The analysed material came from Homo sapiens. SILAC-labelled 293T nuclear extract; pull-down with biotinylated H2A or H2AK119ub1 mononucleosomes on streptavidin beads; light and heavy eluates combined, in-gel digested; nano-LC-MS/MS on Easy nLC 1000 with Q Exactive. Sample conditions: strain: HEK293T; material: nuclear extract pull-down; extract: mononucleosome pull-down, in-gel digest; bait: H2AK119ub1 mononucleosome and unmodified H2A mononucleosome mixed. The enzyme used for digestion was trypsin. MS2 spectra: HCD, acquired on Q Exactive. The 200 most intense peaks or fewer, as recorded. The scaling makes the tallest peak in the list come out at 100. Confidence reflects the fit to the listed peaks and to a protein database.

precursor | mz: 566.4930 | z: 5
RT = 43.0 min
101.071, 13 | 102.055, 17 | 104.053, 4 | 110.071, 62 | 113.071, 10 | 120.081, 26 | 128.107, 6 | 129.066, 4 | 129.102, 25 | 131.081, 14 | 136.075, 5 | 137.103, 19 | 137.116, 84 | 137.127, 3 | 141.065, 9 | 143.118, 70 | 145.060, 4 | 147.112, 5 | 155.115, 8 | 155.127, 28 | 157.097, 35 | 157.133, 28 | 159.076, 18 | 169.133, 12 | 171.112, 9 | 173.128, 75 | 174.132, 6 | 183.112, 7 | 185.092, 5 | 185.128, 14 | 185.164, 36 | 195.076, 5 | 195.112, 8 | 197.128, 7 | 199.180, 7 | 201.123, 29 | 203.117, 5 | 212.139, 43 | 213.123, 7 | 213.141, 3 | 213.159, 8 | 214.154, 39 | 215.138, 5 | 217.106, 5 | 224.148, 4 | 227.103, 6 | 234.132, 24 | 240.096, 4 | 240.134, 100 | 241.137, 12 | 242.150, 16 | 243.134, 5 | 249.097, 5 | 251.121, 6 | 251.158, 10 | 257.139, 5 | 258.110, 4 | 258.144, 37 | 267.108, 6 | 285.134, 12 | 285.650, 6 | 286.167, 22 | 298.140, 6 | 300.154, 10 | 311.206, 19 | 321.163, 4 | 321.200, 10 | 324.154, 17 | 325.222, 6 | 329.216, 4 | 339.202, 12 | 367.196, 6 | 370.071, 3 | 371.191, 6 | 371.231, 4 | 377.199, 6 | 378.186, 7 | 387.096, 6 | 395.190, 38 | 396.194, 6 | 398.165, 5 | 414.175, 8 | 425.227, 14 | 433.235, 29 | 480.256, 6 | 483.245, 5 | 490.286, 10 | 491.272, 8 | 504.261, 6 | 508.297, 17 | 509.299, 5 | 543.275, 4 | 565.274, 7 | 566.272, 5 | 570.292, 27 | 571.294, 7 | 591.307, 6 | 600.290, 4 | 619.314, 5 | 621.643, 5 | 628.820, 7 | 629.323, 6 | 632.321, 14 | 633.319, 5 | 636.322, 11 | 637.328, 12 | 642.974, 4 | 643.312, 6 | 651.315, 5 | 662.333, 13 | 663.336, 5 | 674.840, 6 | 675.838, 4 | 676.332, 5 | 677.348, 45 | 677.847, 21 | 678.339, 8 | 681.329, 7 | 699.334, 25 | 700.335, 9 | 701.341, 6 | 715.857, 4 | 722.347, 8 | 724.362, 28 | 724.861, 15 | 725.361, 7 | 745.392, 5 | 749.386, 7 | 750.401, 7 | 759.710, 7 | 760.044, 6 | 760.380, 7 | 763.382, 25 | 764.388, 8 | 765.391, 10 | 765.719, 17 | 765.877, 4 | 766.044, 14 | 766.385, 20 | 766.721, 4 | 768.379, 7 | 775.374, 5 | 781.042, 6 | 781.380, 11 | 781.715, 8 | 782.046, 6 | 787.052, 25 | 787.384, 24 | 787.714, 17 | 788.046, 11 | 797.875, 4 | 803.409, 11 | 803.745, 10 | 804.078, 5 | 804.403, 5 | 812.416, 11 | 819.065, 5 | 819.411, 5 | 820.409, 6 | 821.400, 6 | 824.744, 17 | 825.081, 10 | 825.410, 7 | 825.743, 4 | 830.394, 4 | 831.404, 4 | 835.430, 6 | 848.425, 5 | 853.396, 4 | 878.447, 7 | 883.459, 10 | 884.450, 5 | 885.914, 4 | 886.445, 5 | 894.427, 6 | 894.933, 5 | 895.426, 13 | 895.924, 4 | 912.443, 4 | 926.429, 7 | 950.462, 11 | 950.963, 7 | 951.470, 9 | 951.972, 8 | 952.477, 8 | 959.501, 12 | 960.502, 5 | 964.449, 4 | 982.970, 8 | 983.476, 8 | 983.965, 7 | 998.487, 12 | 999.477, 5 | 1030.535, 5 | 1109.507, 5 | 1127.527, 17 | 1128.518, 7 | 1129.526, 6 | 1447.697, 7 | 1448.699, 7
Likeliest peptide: VGTVIGSNK(+8)LEQM(ox)PSK(+8)EDAIEHFMK(+8)
Confidence: 99%
PTMs: a heavy SILAC label on K9, oxidation on M13, a heavy SILAC label on K16 and a heavy SILAC label on K25
Molecular formula: C103[13C]18H198N26[15N]6O40S2
Backbone bonds with an ion: 18 of 24
Source protein: Poly [ADP-ribose] polymerase 1 (PARP1, P09874)
Order not fixed by the main ion series: V1-G2, G6-K9, E11-Q12, P14-S15
Labelled peaks:
mz,ion
240.13,b3-H2O+
137.12,y1-H2O+
110.07,imm(H)
258.14,b3+
157.10,b2+
433.24,y3+
155.13,y1+
724.36,y12++
570.29,y4+
120.08,imm(F)
787.05,y20+++
699.33,y5+
129.10,a2+
787.38,y20+++ M+1
286.17,y2+
824.74,y21+++
102.06,imm(E)
787.71,y20+++ M+2
1127.53,y9+
724.86,y12++ M+1
632.32,y10++
101.07,imm(Q)
998.49,y8+
339.20,b4-H2O+
241.14,b3-H2O+ M+1
788.05,y20+++ M+3
812.42,y6+
883.46,y7+
825.08,y21+++ M+1
321.20,internal-PSK(+8)
300.15,internal-DAI
700.34,y5+ M+1
982.97,y16++
414.18,internal-EHF
983.48,y16++ M+1
926.43,y15++
825.41,y21+++ M+2
681.33,y5-H2O+
571.29,y4+ M+1
725.36,y12++ M+2
285.65,y4++
894.43,y15-CH4SO++
371.19,internal-LEQ
701.34,y5+ M+2
894.93,y15-CH4SO++ M+1
1109.51,y9-H2O+
848.43,b23+++
483.25,y12+++
797.88,y13++
765.88,y13-CH4SO++
825.74,y21+++ M+3
853.40,y14-NH3++
371.23,internal-GTVI
104.05,imm(M)